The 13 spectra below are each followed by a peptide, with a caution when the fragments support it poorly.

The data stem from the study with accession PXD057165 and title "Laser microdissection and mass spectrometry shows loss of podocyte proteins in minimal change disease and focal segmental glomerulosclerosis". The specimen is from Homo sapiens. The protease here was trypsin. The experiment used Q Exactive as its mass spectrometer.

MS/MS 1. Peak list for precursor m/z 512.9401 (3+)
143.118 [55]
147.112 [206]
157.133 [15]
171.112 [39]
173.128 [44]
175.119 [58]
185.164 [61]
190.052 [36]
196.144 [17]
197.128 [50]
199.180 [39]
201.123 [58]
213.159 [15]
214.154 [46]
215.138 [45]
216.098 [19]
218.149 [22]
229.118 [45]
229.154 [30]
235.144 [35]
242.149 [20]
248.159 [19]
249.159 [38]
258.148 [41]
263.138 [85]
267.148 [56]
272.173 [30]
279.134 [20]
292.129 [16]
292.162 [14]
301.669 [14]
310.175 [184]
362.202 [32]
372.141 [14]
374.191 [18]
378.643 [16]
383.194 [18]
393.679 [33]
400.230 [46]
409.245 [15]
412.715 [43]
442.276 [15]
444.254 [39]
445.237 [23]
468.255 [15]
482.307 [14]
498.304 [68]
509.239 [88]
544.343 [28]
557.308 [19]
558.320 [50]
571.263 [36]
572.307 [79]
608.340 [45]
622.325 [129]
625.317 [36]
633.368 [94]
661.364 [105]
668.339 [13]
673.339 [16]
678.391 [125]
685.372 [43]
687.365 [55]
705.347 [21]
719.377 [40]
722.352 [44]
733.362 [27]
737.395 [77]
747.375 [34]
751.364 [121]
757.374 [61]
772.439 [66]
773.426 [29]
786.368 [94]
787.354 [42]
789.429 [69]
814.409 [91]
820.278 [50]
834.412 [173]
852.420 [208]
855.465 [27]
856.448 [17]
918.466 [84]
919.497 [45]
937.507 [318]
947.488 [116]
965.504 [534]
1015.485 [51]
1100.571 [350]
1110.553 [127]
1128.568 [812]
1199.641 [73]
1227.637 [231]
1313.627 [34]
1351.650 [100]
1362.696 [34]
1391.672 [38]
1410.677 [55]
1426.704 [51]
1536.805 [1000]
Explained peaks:
147.112	y1 +K
310.175	y2 +Y
409.245	y3 +V
572.307	y4 +Y
258.148	b4(2+)
301.669	b5(2+) +S
383.194	b6(2+) +Y
852.420	b7 +S
965.504	b8 +I
1128.568	b9 +Y
1227.637	b10 +V
918.466	y7-NH3
747.375	b6-H2O
374.191	b6-H2O(2+)
834.412	b7-H2O
947.488	b8-H2O
1110.553	b9-H2O
937.507	a8
1100.571	a9
1199.641	a10
1536.805	prec
Call: SRK[Methyl]ESYSIYVYK
Confidence in the match: 0.70
Not ruled out: SRKE[Methyl]SYSIYVYK (0.15); SR[Methyl]KESYSIYVYK (0.05)
Positional isomers that this scan does not fully resolve.

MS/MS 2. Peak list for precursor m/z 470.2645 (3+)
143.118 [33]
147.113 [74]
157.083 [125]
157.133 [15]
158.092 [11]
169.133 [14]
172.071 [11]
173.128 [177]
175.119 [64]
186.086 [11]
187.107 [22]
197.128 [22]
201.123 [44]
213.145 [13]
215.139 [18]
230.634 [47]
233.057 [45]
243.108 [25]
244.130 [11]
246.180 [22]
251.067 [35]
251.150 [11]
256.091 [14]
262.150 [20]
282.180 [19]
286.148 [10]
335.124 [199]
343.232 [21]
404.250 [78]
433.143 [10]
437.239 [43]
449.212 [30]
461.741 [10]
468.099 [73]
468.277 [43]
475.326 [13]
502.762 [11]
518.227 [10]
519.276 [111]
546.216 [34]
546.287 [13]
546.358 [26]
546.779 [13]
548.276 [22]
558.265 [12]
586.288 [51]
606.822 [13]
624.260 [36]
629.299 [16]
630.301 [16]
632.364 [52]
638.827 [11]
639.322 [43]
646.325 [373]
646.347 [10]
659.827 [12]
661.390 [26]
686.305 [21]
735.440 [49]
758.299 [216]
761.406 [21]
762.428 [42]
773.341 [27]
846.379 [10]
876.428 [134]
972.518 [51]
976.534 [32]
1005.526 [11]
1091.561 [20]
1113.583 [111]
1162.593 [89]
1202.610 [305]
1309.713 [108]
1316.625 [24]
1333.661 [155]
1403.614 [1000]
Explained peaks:
147.113	y1 +K
246.180	y2 +V
475.326	y4 +SK[Methyl]
546.358	y5 +A
661.390	y6 +D
762.428	y7 +T
976.534	y9 +DV
1113.583	y10 +H
606.822	y11(2+) +V
1309.713	y12 +P
437.239	y12(3+)
197.128	b2 +VP
548.276	b5 +VHD
646.347	y12-H2O(2+)
169.133	a2
Call: VPVHDVTDASK[Methyl]VK
Confidence in the match: 0.40
Not ruled out: none

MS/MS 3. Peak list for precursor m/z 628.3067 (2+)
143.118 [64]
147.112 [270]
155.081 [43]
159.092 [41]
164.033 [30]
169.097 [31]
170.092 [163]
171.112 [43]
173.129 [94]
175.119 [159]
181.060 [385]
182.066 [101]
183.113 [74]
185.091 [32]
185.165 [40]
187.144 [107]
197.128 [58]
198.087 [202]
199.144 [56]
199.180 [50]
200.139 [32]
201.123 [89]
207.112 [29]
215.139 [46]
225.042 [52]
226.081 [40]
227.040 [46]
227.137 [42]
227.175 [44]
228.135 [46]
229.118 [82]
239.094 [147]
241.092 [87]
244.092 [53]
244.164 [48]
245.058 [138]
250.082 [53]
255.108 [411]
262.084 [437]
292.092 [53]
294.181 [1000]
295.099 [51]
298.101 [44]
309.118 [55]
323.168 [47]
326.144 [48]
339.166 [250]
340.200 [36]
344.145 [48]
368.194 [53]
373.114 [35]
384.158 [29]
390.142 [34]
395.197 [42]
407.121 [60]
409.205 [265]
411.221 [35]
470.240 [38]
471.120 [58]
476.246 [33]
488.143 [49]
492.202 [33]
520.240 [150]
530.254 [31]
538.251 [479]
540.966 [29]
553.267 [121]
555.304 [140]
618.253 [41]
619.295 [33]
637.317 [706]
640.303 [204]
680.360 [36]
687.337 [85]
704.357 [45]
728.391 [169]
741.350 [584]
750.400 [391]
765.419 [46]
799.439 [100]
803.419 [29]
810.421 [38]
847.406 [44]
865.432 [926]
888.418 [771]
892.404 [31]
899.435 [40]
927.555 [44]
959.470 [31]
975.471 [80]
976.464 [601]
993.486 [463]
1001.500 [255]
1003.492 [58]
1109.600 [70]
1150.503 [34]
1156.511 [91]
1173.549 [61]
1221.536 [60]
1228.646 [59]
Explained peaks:
175.119	y1 +R
553.267	y5
640.303	y6 +S
741.350	y7 +T
888.418	y8 +F
1001.500	y9 +L
255.108	b2 +[Delta:H(2)C(2)]-NN
368.194	b3 +L
340.200	a3
619.295	prec-H2O(2+)
Call: [Delta:H(2)C(2)]-NNLFTSSAGYR
Confidence in the match: 0.90
Not ruled out: none
Bonds covered: 6 of 10
Organism: Homo sapiens

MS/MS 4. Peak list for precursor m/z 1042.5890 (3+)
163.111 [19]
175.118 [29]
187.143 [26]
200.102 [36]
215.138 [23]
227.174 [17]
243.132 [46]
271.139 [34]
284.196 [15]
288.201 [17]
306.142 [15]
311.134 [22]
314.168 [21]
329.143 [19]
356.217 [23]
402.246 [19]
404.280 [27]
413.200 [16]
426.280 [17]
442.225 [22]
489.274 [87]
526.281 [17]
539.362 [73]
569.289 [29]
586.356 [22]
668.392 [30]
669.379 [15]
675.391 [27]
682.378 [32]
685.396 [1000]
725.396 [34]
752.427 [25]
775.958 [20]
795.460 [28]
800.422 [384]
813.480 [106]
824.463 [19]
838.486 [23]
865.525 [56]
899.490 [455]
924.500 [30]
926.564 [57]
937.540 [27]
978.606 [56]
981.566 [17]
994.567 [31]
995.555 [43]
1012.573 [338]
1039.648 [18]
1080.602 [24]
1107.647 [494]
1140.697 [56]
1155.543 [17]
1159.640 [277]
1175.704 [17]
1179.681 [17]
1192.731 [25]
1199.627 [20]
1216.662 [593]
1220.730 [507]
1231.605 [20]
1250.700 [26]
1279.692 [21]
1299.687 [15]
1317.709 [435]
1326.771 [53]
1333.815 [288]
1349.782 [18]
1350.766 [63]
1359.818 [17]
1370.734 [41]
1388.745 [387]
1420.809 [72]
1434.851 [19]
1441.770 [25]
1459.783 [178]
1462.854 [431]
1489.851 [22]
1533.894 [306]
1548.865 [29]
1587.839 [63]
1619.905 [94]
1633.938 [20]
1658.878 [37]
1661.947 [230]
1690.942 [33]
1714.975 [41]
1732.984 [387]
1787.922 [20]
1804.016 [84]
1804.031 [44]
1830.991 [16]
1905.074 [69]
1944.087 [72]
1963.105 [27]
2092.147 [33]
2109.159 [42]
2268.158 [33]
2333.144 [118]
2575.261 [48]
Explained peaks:
175.118	y1 +R
402.246	y3 +LN
489.274	y4 +S
1462.854	y26(2+)
314.168	b3 +EAL
442.225	b4 +Q
994.567	b9
1732.984	b15
1804.016	b16 +A
1489.851	y27-NH3(2+)
1714.975	b15-H2O
Call: EALQPLLTQRLPQLMAPTPPGLRNSLNR via the M+1 peak
Confidence in the match: 0.45
Not ruled out: none

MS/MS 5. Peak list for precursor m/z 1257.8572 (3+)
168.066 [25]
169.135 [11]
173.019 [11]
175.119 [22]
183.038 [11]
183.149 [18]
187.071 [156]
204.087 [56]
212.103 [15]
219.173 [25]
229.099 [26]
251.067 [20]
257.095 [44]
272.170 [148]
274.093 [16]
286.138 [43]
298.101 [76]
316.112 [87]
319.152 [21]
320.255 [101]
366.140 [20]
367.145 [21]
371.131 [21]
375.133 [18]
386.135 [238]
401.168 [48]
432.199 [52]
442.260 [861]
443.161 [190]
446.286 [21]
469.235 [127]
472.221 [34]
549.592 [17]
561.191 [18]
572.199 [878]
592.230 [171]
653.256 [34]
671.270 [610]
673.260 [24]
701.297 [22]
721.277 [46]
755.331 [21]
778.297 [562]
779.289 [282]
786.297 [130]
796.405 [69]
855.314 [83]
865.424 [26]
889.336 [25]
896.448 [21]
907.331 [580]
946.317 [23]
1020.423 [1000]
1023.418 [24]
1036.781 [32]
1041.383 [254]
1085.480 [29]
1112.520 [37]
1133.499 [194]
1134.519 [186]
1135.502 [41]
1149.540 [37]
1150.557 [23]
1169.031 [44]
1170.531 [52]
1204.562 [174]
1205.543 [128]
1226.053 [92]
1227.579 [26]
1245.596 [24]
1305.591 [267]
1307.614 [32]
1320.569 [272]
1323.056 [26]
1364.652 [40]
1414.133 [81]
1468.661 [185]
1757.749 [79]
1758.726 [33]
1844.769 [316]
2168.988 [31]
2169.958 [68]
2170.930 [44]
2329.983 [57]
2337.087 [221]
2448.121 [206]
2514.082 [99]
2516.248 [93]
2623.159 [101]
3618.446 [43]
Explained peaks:
175.119	y1 +R
272.170	y2 +P
432.199	y3 +C[Carbamidomethyl]
592.230	y4 +C[Carbamidomethyl]
721.277	y5 +E
778.297	y6 +G
907.331	y7 +E
1020.423	y8 +L
1133.499	y9 +I
1204.562	y10 +A
1305.591	y11 +T
1468.661	y12 +Y
1757.749	y14 +C[Carbamidomethyl]E
1844.769	y15 +S
1320.569	y22(2+)
257.095	b2 +C[Pyro-carbamidomethyl]L
386.135	b3 +E
443.161	b4 +G
572.199	b5 +E
671.270	b6 +V
786.297	b7 +D
946.317	b8 +C[Carbamidomethyl]
889.336	y7-H2O
2623.159	y22-NH3
653.256	b6-H2O
229.099	a2
187.071	int. EG
212.103	int. PN
286.138	int. GEV
298.101	int. EGE-H2O
316.112	int. EGE
375.133	int. VDC[Carbamidomethyl]
401.168	int. GEVD
472.221	int. PLTC[Carbamidomethyl]
Call: C[Pyro-carbamidomethyl]LEGEVDC[Carbamidomethyl]WPLTC[Carbamidomethyl]PNLSC[Carbamidomethyl]EYTAILEGEC[Carbamidomethyl]C[Carbamidomethyl]PR
Confidence in the match: 0.75
Not ruled out: none

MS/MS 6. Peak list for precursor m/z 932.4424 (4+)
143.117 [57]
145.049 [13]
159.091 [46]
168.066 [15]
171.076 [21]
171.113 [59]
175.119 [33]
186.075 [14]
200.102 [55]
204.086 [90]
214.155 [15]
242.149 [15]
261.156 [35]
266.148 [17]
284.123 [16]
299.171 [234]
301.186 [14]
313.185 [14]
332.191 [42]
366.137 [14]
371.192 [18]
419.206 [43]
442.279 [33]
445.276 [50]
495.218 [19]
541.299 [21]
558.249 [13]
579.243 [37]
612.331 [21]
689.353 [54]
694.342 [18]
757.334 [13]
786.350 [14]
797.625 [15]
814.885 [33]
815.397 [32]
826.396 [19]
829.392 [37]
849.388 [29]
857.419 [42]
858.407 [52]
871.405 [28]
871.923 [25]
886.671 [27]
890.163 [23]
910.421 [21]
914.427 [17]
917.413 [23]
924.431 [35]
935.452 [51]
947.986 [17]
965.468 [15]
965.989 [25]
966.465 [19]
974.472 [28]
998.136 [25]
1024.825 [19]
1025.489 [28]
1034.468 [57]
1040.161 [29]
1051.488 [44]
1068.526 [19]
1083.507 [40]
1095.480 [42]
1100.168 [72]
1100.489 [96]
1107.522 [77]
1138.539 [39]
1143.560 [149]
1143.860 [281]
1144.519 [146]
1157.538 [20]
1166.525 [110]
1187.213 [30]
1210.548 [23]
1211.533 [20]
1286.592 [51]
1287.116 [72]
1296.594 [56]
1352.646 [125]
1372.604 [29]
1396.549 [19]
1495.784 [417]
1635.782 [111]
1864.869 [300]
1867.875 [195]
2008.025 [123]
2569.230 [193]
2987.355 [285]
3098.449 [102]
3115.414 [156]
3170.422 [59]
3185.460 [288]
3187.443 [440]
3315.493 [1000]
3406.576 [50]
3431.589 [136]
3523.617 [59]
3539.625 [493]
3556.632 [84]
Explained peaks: no ion series assigned
Call: no confident match

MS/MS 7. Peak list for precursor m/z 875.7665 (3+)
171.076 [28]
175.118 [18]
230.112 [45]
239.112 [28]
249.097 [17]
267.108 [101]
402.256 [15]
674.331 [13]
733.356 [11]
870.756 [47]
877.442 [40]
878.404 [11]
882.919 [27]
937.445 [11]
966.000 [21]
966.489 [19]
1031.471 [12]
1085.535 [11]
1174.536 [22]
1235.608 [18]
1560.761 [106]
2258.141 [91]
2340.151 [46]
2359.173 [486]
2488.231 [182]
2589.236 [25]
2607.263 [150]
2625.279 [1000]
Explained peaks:
175.118	y1 +R
402.256	y3 +AR
674.331	y12(2+)
966.000	y17(2+)
2258.141	y20 +AQQ
2359.173	y21 +T
2488.231	y22 +E
267.108	b2 +HE
937.445	b8
1085.535	y19-NH3(2+)
1235.608	y22-H2O(2+)
249.097	b2-H2O
239.112	a2
2625.279	prec
Call: HETAQQLEVLEQ[Deamidated]QSTSLGQDARR
Confidence in the match: 0.30
Not ruled out: HETAQQLEVLEQQSTSLGQ[Deamidated]DARR (0.30); HETAQQLEVLEQQ[Deamidated]STSLGQDARR (0.25)
Positional isomers that this scan does not fully resolve.
Organism: Homo sapiens

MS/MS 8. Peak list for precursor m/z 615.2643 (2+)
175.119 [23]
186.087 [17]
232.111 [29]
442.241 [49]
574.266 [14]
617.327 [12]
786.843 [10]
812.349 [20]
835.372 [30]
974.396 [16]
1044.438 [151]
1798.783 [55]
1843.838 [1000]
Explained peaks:
175.119	y1 +R
442.241	y4 +P[Oxidation]GP
1044.438	y10
186.087	b2 +GQ
Call: GQP[Oxidation]GEMGDP[Oxidation]GPR
Confidence in the match: 0.25
Not ruled out: GQPGEM[Oxidation]GDP[Oxidation]GPR (0.10)
Positional isomers that this scan does not fully resolve.

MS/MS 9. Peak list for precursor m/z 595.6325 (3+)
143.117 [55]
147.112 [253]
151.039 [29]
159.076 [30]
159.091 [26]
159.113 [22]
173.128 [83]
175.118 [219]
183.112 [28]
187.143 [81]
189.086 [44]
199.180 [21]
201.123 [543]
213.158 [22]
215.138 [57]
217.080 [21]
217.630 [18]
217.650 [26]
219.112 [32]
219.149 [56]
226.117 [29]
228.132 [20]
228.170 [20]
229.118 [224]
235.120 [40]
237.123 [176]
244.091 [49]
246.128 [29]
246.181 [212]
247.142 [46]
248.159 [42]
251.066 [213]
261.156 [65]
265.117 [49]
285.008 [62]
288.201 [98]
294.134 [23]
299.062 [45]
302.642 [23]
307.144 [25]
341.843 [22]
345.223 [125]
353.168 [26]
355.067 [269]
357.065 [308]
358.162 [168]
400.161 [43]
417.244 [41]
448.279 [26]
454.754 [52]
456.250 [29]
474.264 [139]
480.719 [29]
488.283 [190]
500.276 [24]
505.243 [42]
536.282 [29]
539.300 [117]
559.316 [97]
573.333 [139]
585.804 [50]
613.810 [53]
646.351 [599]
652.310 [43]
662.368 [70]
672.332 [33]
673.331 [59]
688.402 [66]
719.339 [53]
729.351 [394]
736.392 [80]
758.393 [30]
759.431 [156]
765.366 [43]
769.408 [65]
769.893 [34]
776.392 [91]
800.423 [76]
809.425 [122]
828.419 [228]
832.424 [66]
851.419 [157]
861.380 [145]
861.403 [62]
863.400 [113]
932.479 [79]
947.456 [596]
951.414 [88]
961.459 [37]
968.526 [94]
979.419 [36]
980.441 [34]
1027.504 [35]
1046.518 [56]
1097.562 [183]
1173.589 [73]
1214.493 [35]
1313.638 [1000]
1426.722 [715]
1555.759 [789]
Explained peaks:
175.118	y1 +R
456.250	y8(2+)
968.526	y9 +G
1097.562	y10 +E
613.810	y11(2+) +E
1313.638	y12 +S
1426.722	y13 +L
1555.759	y14 +E
229.118	b2 +DL
358.162	b3 +E
201.123	a2
Call: DLELSEEGALSPPRDR via the M+1 peak
Confidence in the match: 0.99
Not ruled out: none
Bonds covered: 8 of 15
Organism: Homo sapiens

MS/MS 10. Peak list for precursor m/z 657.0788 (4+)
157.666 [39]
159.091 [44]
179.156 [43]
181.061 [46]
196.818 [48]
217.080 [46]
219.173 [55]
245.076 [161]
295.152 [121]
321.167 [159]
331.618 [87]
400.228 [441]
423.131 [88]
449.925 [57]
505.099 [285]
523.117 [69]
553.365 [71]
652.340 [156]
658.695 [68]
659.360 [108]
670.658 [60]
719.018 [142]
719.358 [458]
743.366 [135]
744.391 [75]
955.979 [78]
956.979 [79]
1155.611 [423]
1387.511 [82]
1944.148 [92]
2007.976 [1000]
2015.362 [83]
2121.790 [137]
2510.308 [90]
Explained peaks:
400.228	y4
1155.611	y12
955.979	y18(2+)
2007.976	y19 +P
719.018	y20(3+) +F
2510.308	y23 +ELL
245.076	b2 +DE
217.080	a2
159.091	W immonium
Call: DELLFPSWEALFSGSEGPLKPGAR with a sodium ion in place of a proton (+21.982 Da); the site is not settled
Confidence in the match: 0.40
Not ruled out: none

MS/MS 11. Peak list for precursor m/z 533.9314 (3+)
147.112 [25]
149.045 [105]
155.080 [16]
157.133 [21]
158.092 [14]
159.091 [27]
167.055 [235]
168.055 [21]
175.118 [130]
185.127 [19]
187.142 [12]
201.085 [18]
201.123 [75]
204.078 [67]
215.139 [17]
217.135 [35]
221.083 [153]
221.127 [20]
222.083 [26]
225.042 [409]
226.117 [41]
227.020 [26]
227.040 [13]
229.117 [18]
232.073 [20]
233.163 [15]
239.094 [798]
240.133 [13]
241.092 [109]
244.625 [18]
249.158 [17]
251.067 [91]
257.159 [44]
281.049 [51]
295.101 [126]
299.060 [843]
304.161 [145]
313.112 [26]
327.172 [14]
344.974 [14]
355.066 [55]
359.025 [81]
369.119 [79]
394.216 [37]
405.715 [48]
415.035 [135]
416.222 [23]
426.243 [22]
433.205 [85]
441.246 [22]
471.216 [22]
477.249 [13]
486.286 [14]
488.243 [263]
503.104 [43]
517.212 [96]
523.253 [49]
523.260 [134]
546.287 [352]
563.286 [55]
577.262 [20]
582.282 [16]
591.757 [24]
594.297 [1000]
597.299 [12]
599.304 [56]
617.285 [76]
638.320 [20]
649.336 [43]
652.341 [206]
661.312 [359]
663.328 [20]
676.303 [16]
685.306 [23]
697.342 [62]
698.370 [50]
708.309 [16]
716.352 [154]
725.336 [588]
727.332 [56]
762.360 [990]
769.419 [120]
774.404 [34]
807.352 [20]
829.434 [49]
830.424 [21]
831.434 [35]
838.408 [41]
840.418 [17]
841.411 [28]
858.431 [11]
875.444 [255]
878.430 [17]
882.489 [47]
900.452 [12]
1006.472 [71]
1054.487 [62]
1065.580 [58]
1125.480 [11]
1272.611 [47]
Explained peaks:
175.118	y1 +R
304.161	y2 +E
433.205	y3 +E
546.287	y4 +L
661.312	y5 +D
762.360	y6 +T
875.444	y7 +I
257.159	b2 +NK[Methyl]
394.216	b3 +H
523.260	b4 +E
594.297	b5 +A
725.336	b6 +M
1054.487	b9 +ITD
158.092	y1-NH3
240.133	b2-NH3
708.309	b6-NH3
697.342	a6
187.142	int. IT-CO
201.085	int. EA
201.123	int. DL-CO
215.139	int. IT
229.117	int. DL
Call: NK[Methyl]HEAMITDLEER
Confidence in the match: 0.85
Not ruled out: none
Bonds covered: 11 of 12
Organism: Homo sapiens

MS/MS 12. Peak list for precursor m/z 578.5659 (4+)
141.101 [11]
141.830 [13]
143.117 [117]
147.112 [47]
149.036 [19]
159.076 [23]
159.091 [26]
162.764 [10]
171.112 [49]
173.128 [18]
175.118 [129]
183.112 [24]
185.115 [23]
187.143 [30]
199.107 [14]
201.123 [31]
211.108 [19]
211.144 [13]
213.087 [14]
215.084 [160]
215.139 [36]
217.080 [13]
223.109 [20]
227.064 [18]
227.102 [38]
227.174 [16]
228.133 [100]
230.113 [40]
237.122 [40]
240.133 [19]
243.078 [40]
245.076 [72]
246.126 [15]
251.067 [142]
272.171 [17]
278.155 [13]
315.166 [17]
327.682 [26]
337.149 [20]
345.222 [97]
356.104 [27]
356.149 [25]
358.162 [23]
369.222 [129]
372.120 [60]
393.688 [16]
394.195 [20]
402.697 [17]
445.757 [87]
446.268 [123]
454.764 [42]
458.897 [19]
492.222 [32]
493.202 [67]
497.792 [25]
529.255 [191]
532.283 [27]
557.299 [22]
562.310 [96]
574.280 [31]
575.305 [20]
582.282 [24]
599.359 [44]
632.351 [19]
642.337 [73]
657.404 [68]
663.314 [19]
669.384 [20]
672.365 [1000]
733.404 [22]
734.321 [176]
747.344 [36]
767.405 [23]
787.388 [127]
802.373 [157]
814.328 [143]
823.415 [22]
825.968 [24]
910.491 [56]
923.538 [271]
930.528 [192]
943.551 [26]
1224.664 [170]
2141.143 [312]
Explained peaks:
175.118	y1 +R
599.359	y5
923.538	y8 +PLN
497.792	y9(2+) +A
562.310	y10(2+) +E
1224.664	y11 +T
669.384	y12(2+) +L
2141.143	y19
171.112	b2 +VA
663.314	b6
143.117	a2
493.202	int. PEEH
Call: VAPEEHPTLLTEAPLNPK[Methyl]ANR
Confidence in the match: 0.35
Not ruled out: none

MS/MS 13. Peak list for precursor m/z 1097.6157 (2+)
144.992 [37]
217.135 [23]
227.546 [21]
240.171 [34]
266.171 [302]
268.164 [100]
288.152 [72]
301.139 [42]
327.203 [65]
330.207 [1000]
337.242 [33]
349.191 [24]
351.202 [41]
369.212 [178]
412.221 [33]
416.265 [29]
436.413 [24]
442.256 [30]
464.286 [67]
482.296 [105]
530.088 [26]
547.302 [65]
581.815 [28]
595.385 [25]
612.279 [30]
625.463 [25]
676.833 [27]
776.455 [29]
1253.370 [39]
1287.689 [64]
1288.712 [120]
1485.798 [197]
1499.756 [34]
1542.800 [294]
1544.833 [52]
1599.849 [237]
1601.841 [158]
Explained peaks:
776.455	y6
1287.689	y12
1485.798	y14 +PT
1542.800	y15 +G
1599.849	y16 +G
268.164	b2 +[Delta:H(2)C(2)]-QL
369.212	b3 +T
482.296	b4 +L
595.385	b5 +L
351.202	b3-H2O
464.286	b4-H2O
240.171	a2
Call: [Delta:H(2)C(2)]-QLTLLGGPTPNTGAALEFVLR
Confidence in the match: 0.40
Not ruled out: none